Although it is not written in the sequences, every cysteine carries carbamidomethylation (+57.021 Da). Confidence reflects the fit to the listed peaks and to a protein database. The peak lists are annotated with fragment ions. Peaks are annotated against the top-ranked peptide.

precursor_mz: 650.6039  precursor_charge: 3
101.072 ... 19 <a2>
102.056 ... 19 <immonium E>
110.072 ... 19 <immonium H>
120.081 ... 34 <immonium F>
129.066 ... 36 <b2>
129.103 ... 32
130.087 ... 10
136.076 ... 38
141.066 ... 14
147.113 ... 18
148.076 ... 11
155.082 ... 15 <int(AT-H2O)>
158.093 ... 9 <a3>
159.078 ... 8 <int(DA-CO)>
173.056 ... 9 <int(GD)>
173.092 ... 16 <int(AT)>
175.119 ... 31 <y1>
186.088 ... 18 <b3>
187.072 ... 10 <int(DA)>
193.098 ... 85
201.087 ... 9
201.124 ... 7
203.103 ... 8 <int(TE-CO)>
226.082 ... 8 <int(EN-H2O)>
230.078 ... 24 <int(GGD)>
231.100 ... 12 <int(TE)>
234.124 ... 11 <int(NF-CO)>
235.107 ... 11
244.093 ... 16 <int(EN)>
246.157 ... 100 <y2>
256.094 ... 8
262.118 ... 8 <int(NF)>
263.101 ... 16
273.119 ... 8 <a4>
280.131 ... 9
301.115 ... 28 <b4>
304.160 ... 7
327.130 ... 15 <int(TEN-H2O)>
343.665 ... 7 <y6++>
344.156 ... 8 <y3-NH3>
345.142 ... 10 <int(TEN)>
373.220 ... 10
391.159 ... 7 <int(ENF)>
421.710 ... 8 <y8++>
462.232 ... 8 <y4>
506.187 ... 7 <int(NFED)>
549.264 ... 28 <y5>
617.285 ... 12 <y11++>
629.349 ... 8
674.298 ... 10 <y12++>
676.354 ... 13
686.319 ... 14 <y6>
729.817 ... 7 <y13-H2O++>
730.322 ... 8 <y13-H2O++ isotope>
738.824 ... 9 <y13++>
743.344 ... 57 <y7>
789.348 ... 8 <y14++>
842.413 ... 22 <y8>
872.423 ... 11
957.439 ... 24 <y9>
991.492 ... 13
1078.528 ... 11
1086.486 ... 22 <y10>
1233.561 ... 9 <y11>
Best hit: AGGDATENFEDVGHSTDAR picked at isotope +1
Estimated confidence: 90%
Modifications: none
Cleavages seen: 16 of 18
Protein's organism: Homo sapiens
Measured neutral mass: 1948.790 Da (M+1 peak)
Stretches of unproven order: A1-G2, T16-D17

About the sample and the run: Sample from Homo sapiens. Sample conditions: material: liver tissue; method: LC-MS/MS, Q Exactive HF. The fragments were produced by HCD.